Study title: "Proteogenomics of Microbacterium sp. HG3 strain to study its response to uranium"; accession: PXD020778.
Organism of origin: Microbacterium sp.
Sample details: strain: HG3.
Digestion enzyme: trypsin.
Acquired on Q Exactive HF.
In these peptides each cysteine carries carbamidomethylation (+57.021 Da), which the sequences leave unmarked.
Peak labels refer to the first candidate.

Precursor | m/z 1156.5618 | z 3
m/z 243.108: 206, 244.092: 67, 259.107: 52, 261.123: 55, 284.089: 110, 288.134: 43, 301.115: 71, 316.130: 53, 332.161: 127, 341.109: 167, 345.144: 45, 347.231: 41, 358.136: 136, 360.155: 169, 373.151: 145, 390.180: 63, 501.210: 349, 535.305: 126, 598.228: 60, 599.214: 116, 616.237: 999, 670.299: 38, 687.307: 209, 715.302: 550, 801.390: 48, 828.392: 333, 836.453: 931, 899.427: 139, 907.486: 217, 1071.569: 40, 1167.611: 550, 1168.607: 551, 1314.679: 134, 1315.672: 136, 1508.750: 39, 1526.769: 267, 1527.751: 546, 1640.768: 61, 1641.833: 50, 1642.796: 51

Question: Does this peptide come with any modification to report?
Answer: Yes, namely cyclisation to pyroglutamate on the N-terminus.

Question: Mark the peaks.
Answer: y3 +LSK (347.23) | y5 +ST (535.31) | y8 +PGF (836.45) | y9 +A (907.49) | y11 +PY (1167.61) | y12 +F (1314.68) | y14 +PD (1526.77) | b2 +(-17.03)-QF (259.11) | b3 +G (316.13) | b4 +G (373.15) | b5 +Q (501.21) | b6 +D (616.24) | b7 +V (715.30) | b8 +L (828.39) | b9 +A (899.43) | y14-H2O (1508.75) | b6-H2O (598.23) | b6-NH3 (599.21) | a3 (288.13) | a7 (687.31) | internal-GGQ (243.11) | internal-QD (244.09) | internal-PY (261.12) | internal-GQD (301.12) | internal-PYA (332.16) | internal-TEN (345.14) | internal-GGQD (358.14) | internal-PDF (360.16) | internal-FGGQ (390.18) | y11 M+1 (1168.61) | y12 M+1 (1315.67)

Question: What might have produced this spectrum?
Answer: (-17.03)-QFGGQDVLAELGTATENLNPDFPYAPGFSTLSK (confident, 99%)

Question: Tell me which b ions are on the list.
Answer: b2, b3, b4, b5, b6, b7, b8 and b9.